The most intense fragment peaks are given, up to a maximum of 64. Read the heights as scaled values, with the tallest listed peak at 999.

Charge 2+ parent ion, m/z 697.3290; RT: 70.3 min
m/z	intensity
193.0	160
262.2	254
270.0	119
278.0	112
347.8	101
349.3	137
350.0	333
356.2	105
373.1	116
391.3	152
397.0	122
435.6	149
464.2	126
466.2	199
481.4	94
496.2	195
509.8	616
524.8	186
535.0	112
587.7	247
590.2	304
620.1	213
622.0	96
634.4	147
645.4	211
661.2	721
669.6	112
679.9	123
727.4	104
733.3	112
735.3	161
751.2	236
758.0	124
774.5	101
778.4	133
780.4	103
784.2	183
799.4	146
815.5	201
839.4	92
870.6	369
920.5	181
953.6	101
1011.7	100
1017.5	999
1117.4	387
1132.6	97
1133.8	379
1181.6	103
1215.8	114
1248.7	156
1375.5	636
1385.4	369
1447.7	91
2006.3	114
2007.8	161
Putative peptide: GYGVFHLNDEDK, very high, 99%
Mods: none
Calculated mass: 1392.6310 Da
Error: +8.9 ppm
Bonds covered: 8 of 11
Protein match: Formylmethanofuran dehydrogenase subunit E domain-containing protein (dnm_057640, A0A975BQA2)
Species: Desulfonema magnum
Assignments: y2 262.2, y3 391.3, y5 620.1, y6 733.3, y7 870.6, y8 1017.5, y10^2 587.7, b3 278.0, b6 661.2, b7 774.5, b10 1132.6, y3-18 373.1, a2 193.0, a4 349.3, a5 496.2

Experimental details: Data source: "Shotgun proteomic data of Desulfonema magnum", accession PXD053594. Source species: Desulfonema magnum str. Montpellier. Sample conditions: material: cells; medium: 3-phenylpropanoate; extract: whole-cell lysate, in-solution tryptic digest (shotgun). Proteins were cut into peptides with trypsin. These spectra were measured on Bruker Daltonics amaZon series. The fragment scans are low resolution (about ±0.5 m/z).